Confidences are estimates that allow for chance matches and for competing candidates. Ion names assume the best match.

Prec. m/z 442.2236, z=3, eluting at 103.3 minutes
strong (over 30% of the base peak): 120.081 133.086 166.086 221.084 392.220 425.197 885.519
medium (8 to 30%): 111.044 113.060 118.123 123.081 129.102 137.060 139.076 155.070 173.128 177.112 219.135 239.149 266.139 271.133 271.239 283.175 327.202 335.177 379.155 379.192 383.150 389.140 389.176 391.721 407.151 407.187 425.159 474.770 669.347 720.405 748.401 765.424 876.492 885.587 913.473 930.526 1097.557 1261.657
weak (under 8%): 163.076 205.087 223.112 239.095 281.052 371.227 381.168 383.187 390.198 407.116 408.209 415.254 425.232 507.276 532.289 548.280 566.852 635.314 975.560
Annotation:
m/z 166.086: y1
m/z 532.289: b4
m/z 669.347: b5
m/z 335.177: b5^2+
m/z 391.721: b6^2+
m/z 913.473: b7
m/z 120.081: immonium F
Proposed sequence: RFIDHLMVM(ox)F, probability 85% / RFIDHLM(ox)VMF, probability 15%
Modified residues: oxidation on M9
Molecular formula: C61H93N15O14S2
Precursor error: +1.6 ppm
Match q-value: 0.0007
Order taken from the database: R1-D4, V8-M9

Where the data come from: The sample was sourced from Homo sapiens. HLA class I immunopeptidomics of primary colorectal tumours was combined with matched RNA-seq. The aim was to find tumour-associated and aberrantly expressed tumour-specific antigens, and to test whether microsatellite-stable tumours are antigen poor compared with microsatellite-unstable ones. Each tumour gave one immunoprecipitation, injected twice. The sample: material: primary tumor tissue (sigmoid colon); clinical group: colon adenocarcinoma; extract: HLA class I peptides (W6/32 immunoprecipitation). Digestion: none; peptides measured without protease treatment. Instrument | Orbitrap Ascend.